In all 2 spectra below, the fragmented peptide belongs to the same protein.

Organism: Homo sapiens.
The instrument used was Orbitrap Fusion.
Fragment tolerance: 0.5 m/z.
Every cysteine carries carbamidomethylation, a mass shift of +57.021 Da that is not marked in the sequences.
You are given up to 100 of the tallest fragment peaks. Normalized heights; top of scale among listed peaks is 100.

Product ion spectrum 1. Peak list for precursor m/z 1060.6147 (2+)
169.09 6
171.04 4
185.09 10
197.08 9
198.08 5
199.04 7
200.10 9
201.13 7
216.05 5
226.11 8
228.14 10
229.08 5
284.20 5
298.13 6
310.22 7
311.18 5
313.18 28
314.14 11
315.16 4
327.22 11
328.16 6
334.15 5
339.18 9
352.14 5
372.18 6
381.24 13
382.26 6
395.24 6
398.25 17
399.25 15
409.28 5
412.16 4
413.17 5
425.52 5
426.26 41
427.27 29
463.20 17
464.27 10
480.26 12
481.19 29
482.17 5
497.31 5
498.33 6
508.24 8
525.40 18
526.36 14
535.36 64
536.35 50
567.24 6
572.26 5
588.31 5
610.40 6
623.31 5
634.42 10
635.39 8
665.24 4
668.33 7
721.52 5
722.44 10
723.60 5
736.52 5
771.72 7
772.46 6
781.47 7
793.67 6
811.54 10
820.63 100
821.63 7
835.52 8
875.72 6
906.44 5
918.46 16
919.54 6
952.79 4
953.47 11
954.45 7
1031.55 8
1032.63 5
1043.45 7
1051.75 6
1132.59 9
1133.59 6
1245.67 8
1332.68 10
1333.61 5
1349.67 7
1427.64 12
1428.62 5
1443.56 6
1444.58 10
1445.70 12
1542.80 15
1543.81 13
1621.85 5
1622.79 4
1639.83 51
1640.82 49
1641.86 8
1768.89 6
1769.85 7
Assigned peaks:
m/z 820.63: y(15)^2+
m/z 1639.83: y(15)
m/z 481.19: b(4)
m/z 463.20: b(4)-18 or y(4)-17
m/z 918.46: y(8)
m/z 1542.80: y(14)
m/z 1543.81: y(14) M+1
m/z 480.26: y(4)
m/z 1445.70: y(13)
m/z 953.47: y(17)^2+
m/z 811.54: y(15)-18^2+
m/z 1332.68: y(12)
m/z 185.09: y(1)
m/z 1132.59: y(10)
m/z 1031.55: y(9)
m/z 1245.67: y(11)
m/z 668.33: y(6)
m/z 199.04: b(2)-17
m/z 1769.85: y(16) M+1
m/z 781.47: y(7)
m/z 1133.59: y(10) M+1
m/z 1768.89: y(16)
m/z 567.24: y(5)
m/z 919.54: y(8) M+1
m/z 1333.61: y(12) M+1
m/z 334.15: b(3)-18
m/z 352.14: b(3)
m/z 216.05: b(2)
m/z 284.20: y(2)
m/z 482.17: b(4) M+1
m/z 623.31: y(11)^2+
m/z 1032.63: y(9) M+1
m/z 1621.85: y(15)-18
Top hit: NTK(+8.01)EPPLSLTIHLTSPVVR(+10.01)
Posterior probability: 99%
Not ruled out: none

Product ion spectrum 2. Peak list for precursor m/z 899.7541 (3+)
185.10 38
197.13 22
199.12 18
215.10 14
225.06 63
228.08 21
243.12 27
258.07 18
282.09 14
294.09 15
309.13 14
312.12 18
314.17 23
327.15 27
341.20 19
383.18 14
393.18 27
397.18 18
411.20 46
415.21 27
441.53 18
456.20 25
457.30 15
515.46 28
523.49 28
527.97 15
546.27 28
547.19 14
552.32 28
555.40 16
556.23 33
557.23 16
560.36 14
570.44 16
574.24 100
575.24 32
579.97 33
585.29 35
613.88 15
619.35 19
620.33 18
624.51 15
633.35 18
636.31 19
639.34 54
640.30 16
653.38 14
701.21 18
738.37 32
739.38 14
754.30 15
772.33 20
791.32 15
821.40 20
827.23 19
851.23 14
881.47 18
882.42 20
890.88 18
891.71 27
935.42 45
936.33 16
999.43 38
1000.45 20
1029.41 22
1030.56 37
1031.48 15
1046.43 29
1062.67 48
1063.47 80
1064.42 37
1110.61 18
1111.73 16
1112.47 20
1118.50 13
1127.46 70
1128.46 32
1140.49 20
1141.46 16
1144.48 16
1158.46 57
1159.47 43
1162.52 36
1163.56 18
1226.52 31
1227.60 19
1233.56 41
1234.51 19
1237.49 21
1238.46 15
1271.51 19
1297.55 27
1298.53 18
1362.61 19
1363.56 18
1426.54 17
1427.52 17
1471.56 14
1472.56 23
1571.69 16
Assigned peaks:
m/z 574.24: b(5)
m/z 1127.46: y(9)
m/z 225.06: b(2)
m/z 1158.46: b(10)
m/z 639.34: y(5)
m/z 1062.67: y(18)^2+
m/z 411.20: b(4)
m/z 1159.47: b(10) M+1
m/z 185.10: y(1)
m/z 999.43: y(8)
m/z 579.97: b(10)^2+
m/z 556.23: b(5)-18
m/z 1128.46: y(9) M+1
m/z 575.24: b(5) M+1
m/z 738.37: y(6)
m/z 1226.52: y(10)
m/z 546.27: a(5)
m/z 552.32: y(4)
m/z 515.46: b(9)^2+
m/z 1297.55: y(11)
m/z 415.21: y(3)
m/z 393.18: b(4)-18
m/z 314.17: y(2)
m/z 1029.41: b(9)
m/z 197.13: a(2)
m/z 1000.45: y(8) M+1
m/z 882.42: b(8)-18
m/z 1140.49: b(10)-18
m/z 772.33: b(7)
m/z 1271.51: b(11)
m/z 1227.60: y(10) M+1
m/z 636.31: b(11)^2+
m/z 397.18: y(3)-18
m/z 1298.53: y(11) M+1
m/z 312.12: b(3)
m/z 1426.54: y(12)
m/z 1427.52: y(12) M+1
m/z 557.23: b(5)-18 M+1
m/z 1144.48: y(19)^2+
m/z 640.30: y(5) M+1
m/z 613.88: y(10)^2+
m/z 754.30: b(7)-18
m/z 294.09: b(3)-18
m/z 383.18: a(4)
m/z 1471.56: b(13)
m/z 739.38: y(6) M+1
Top hit: HSSVYPTQEELEAVQNM(+15.99)VSHTER(+10.01)
Posterior probability: 99%
Not ruled out: none

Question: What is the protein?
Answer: Interleukin enhancer-binding factor 3 (ILF3, Q12906).

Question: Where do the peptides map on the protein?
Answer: HSSVYPTQEELEAVQNMVSHTER (18-40), NTKEPPLSLTIHLTSPVVR (159-177).

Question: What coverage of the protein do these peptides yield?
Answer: 42 of the 894 residues, or 5%.